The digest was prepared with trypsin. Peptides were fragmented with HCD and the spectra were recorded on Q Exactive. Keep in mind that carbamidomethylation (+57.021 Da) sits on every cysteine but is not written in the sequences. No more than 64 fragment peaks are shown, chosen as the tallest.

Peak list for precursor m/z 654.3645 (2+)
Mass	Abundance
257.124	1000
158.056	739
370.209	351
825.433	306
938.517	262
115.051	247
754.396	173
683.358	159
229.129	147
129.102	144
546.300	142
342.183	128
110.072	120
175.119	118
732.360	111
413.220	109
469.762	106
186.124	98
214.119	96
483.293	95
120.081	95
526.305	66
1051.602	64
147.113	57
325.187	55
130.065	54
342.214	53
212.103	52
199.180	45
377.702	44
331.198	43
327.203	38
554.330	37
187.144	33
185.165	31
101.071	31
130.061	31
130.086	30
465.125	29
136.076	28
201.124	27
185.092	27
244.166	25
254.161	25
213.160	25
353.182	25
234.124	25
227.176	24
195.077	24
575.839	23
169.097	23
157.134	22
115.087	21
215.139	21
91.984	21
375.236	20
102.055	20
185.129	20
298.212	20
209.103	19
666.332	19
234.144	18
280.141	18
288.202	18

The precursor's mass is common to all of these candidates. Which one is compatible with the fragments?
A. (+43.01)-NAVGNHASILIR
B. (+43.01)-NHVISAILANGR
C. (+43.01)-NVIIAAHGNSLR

C, (+43.01)-NVIIAAHGNSLR. The number of matched b and y ions is 4 for A, 3 for B and 20 for C.

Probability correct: 0.90
Assigned peaks:
| m/z | ion |
|---|---|
| 110.072 | immonium H |
| 130.061 | a1 |
| 157.134 | int(IA-CO) |
| 158.056 | b1 |
| 175.119 | y1 |
| 185.129 | int(IA) |
| 185.165 | int(VI-CO) |
| 199.180 | int(II-CO) |
| 201.124 | int(SL) |
| 209.103 | int(AH) |
| 213.160 | int(VI) |
| 227.176 | int(II) |
| 229.129 | a2 |
| 257.124 | b2 |
| 280.141 | int(AAH) |
| 288.202 | y2 |
| 298.212 | int(IIA) |
| 342.183 | y6++ |
| 342.214 | a3 |
| 353.182 | b3-NH3 |
| 370.209 | b3 |
| 375.236 | y3 |
| 377.702 | y7++ |
| 413.220 | y8++ |
| 469.762 | y9++ |
| 483.293 | b4 |
| 526.305 | y10++ |
| 546.300 | y5 |
| 554.330 | b5 |
| 575.839 | y11++ |
| 666.332 | y6-NH3 |
| 683.358 | y6 |
| 754.396 | y7 |
| 825.433 | y8 |
| 938.517 | y9 |
| 1051.602 | y10 |